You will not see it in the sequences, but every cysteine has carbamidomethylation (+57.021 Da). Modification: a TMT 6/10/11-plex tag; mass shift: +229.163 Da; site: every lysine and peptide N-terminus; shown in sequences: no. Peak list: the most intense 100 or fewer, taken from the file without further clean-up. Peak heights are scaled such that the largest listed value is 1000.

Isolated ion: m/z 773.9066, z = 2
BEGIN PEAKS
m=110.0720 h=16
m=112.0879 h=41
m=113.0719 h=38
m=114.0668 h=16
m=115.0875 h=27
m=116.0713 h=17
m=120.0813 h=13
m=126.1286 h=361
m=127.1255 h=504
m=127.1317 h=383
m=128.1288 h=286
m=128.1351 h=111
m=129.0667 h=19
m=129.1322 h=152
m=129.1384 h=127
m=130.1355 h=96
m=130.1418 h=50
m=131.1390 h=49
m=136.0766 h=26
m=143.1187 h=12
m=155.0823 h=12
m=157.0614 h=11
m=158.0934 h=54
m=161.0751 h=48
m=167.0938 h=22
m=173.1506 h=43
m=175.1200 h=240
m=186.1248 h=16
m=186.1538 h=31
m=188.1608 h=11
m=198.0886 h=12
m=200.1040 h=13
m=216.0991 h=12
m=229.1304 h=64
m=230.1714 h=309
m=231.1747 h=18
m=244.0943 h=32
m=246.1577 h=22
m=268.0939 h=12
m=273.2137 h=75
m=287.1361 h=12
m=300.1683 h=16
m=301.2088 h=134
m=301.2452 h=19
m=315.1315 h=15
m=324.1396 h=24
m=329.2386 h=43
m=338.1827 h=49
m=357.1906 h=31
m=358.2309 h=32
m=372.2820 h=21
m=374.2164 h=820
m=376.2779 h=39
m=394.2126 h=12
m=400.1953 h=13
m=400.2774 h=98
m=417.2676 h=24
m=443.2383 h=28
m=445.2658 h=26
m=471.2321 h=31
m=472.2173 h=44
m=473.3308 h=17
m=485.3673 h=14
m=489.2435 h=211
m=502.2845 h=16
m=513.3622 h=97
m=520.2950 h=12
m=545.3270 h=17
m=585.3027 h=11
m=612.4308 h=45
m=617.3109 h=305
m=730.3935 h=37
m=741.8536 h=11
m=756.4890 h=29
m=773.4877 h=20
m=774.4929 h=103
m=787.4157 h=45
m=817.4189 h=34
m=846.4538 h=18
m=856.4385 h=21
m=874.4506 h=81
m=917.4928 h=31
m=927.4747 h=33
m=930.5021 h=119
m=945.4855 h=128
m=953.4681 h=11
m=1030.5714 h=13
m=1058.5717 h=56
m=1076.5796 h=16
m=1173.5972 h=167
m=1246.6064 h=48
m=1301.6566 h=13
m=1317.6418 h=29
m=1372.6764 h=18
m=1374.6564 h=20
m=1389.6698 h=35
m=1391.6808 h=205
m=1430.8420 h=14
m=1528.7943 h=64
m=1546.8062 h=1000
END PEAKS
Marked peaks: immonium R-NH3 (112.0879) | reporter ion (126.1286) | reporter ion (127.1255) | reporter ion (127.1317) | reporter ion (128.1288) | reporter ion (128.1351) | internal GA (129.0667) | reporter ion (129.1322) | reporter ion (129.1384) | reporter ion (130.1355) | reporter ion (130.1418) | reporter ion (131.1390) | y1-NH3 (158.0934) | y1 (175.1200) | internal GSA-H2O (198.0886) | internal GAA (200.1040) | internal GSA (216.0991) | y2-NH3 (229.1304) | whole tag (230.1714) | whole tag iso1 (231.1747) | internal N[Deamidated]GA (244.0943) | y2 (246.1577) | a1 (273.2137) | y3-NH3 (300.1683) | b1 (301.2088) | internal N[Deamidated]GAA (315.1315) | y4-NH3 (357.1906) | b2 (358.2309) | y4 (374.2164) | a3 (417.2676) | b3 (445.2658) | y5-NH3 (472.2173) | y5 (489.2435) | b4 (502.2845) | y6-NH3 (585.3027) | b5 (617.3109) | b6 (730.3935) | b7 (787.4157) | y9 (817.4189) | a8 (846.4538) | b8-H2O (856.4385) | b8 (874.4506) | a9 (917.4928) | b9-H2O (927.4747) | y10 (930.5021) | b9 (945.4855) | a10 (1030.5714) | b10 (1058.5717) | b11 (1173.5972) | y14 (1246.6064) | b13 (1301.6566) | precursor (1546.8062)
Sequences that fit: {"AGSGDIGSAIN[Deamidated]GAAR": "firm"}
Formula: C60[13C]4H108N19[15N]O24
Calculated mass: 1545.7950 Da
Mass error: +2.4 ppm
Bonds covered: 13 of 14
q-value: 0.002
Protein match: Aerobic-type carbon monoxide dehydrogenase homolog, large subunit (coxL2, Q0KDS2)
Species: Cupriavidus necator
Observed mass: 1545.799 Da

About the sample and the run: Sample organism: Cupriavidus necator H16. Sample conditions: strain: H16; material: cells. Enzyme used for proteolysis: trypsin. The data come from Q Exactive. Note that fragments of known charge are reported as if singly charged.